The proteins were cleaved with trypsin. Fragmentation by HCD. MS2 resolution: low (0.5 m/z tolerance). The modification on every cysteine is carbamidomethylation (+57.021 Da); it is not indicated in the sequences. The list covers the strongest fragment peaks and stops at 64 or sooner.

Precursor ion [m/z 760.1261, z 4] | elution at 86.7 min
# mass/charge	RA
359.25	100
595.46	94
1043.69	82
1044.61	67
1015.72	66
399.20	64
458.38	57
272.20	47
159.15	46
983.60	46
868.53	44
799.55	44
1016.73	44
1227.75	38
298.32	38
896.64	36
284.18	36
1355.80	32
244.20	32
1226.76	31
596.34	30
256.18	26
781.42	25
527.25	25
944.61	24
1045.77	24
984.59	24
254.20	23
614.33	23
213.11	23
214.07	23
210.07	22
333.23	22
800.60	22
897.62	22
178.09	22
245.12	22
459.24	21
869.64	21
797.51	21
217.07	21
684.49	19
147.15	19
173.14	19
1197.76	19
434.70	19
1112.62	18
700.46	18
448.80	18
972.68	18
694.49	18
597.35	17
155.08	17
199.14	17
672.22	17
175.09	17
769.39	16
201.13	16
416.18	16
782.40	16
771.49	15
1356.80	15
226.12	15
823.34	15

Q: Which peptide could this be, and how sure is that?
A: FPDALRPFVPWDQLENEDSSVHVSPR, very strong

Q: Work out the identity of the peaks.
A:
y1 +R: 175.09
y2 +P: 272.20
y3 +S: 359.25
y4 +V: 458.38
y5 +H: 595.46
y5^2+: 298.32
y6 +V: 694.49
y7 +S: 781.42
y8 +S: 868.53
y9 +D: 983.60
y10 +E: 1112.62
y11 +N: 1226.76
y12 +E: 1355.80
b6: 700.46
b7 +P: 797.51
b7^2+: 399.20
b8 +F: 944.61
b9 +V: 1043.69
y2-18: 254.20
a9: 1015.72
imm(W): 159.15
y4 isotope: 459.24
y5 isotope: 596.34
y7 isotope: 782.40
y8 isotope: 869.64
y9 isotope: 984.59
b9 isotope: 1044.61
y12 isotope: 1356.80